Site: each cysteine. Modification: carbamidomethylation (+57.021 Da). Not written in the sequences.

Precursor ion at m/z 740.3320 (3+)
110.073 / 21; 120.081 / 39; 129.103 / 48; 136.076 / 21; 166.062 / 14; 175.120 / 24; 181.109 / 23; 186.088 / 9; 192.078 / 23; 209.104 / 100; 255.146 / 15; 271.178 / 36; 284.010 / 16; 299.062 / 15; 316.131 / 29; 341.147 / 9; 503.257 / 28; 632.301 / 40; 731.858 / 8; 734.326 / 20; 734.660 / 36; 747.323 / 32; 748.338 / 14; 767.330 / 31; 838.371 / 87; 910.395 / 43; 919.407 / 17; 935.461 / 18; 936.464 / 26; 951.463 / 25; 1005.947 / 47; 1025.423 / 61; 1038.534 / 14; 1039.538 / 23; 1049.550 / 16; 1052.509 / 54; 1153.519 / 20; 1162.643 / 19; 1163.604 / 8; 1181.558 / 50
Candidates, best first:
- AHTDFFEAFKN[Deamidated]YDESGSPR (secure, 99%)
Modified residues: deamidation on N11
Elemental formula: C99H135N25O34
Calculated monoisotopic mass: 2217.9603 Da
Mass error: +6.2 ppm
Bonds covered: 9 of 18
Source protein: COP9 signalosome complex subunit 2 (COPS2, P61201)
Position in protein: 254-272
Species: Homo sapiens
Fragment ions: y(1) at 175.120; y(5) at 503.257; y(6) at 632.301; y(7) at 747.323; y(8) at 910.395; y(9) at 1025.423; y(10) at 1153.519; y(17)++ at 1005.947; b(2) at 209.104; b(8) at 919.407; y(2)-NH3 at 255.146; a(2) at 181.109; parent-H2O+++ at 734.326; parent-NH3+++ at 734.660; imm H at 110.073; imm F at 120.081; imm Y at 136.076

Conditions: Taxonomy: Homo sapiens. The digest was prepared with trypsin. The spectra were recorded with HCD fragmentation.